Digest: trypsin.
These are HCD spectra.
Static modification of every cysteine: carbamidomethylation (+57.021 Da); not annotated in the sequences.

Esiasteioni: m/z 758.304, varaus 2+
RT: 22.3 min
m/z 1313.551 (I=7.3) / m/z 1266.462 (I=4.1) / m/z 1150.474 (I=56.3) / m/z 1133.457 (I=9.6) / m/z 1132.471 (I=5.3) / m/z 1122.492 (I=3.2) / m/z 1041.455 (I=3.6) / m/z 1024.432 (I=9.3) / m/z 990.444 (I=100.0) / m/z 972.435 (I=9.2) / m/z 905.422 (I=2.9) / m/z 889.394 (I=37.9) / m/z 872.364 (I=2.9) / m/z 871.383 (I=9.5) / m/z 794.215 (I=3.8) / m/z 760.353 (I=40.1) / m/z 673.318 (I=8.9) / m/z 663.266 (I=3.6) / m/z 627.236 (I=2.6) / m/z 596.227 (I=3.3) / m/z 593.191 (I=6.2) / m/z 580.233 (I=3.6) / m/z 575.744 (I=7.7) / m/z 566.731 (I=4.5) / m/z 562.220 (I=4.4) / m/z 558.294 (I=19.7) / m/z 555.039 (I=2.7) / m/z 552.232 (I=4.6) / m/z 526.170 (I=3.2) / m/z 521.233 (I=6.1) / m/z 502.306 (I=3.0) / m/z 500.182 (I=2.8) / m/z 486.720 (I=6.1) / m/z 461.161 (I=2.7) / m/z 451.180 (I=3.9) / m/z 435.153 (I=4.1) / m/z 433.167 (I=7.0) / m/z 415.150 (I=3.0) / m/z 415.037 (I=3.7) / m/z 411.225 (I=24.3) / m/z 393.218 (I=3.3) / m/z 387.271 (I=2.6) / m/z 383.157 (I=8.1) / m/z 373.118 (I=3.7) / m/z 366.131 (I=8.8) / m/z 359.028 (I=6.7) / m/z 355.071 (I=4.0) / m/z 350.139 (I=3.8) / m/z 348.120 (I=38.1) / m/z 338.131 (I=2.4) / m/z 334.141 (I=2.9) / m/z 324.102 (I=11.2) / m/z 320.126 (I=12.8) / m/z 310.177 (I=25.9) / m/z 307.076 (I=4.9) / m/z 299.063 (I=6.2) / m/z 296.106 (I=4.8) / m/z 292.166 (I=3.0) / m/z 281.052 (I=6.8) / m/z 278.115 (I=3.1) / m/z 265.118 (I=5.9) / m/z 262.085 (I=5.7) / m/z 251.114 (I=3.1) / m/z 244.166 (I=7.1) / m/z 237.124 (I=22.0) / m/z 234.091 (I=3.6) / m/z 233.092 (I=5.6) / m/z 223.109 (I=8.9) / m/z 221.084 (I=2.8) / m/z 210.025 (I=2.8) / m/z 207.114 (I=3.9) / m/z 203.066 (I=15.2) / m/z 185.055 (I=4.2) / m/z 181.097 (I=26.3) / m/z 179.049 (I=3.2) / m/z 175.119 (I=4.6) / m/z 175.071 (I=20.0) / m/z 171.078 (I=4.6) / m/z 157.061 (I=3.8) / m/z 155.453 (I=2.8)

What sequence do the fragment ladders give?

Precursor: m/z 758.304; charge: 2+; neutral mass: 1514.593 Da.

y ladder, read from the C-terminal end, beginning with water plus a proton (19.018):
y2 310.177: +291.159 = a gap that could be K + Y
y3 411.225: +101.048 = T
y4 558.294: +147.069 = F
y5 673.318: +115.024 = D
y6 760.353: +87.035 = S
y7 889.394: +129.041 = E
y8 990.444: +101.050 = T
y9 1150.474: +160.030 = C(+57.02)
y10 1313.551: +163.077 = Y
End of the y ladder to MH+: 202.05 = a gap that could be D + S

Series: b; read from: N-terminus; start: a proton (1.007):
b2 203.066: +202.059 = a gap that could be A + M, or D + S
b3 366.131: +163.065 = Y

So far the sequence reads [202.059]YCTESDFT[291.159], with masses in place of the unread parts.

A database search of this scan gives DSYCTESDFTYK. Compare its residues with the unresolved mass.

The gap of 202.059 is DS, calculated 202.059.
The gap of 291.159 is YK, calculated 291.158.
Its calculated mass is 1514.587 Da, and the precursor gives 1514.593.

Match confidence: 0.99
Peak identities: y2 310.18; y3 411.23; y4 558.29; y5 673.32; y6 760.35; y7 889.39; y8 990.44; y9 1150.47; y9 2+ 575.74; y10 1313.55; b2 203.07; b3 366.13; y2-H2O 292.17; y3-H2O 393.22; y7-H2O 871.38; y7-NH3 872.36; y8-H2O 972.44; y8-H2O 2+ 486.72; y9-H2O 1132.47; y9-NH3 1133.46; y9-H2O 2+ 566.73; b2-H2O 185.06; b3-H2O 348.12; a2 175.07; int CT-CO 234.09; int TY-CO 237.12; int CT 262.09; int TY 265.12; int YC-CO 296.11; int YC 324.10; int SDFT 451.18